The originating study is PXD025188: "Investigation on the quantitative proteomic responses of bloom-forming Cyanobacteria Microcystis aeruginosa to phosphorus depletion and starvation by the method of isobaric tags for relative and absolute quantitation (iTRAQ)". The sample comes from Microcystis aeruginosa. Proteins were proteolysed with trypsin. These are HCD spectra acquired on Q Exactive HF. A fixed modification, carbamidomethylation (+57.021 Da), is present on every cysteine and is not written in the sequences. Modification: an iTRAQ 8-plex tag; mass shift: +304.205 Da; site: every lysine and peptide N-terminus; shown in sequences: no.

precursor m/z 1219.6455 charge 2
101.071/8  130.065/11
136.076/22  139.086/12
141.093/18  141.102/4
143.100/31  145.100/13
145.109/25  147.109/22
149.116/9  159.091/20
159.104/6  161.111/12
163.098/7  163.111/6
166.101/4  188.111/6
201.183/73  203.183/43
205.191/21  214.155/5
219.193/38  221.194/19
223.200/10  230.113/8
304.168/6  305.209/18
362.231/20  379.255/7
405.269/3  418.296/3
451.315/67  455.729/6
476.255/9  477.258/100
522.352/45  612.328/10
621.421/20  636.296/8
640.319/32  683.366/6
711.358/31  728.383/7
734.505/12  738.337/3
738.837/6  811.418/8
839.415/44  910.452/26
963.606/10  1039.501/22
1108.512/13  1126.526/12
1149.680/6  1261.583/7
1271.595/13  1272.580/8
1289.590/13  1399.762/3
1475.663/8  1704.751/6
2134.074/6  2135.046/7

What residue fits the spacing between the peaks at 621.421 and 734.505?
The distance between the peaks is 113.084, which fits the residue mass of leucine or isoleucine (L/I), 113.084.

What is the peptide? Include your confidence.
GDYAQAESYWTQLVAK, 99%

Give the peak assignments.
immonium Q	101.07
immonium Y	136.08
immonium W	159.09
TQ internal	230.11
cleaved tag	305.21
b(1)	362.23
y(1)	451.32
b(2)	477.26
y(2)	522.35
a(3)	612.33
y(3)	621.42
b(3)	640.32
a(4)	683.37
b(4)	711.36
y(4)	734.51
a(5)	811.42
b(5)	839.42
b(6)	910.45
y(6)	963.61
b(7)	1039.50
b(8)-H2O	1108.51
b(8)	1126.53
y(7)	1149.68
a(9)	1261.58
b(9)	1289.59
b(10)	1475.66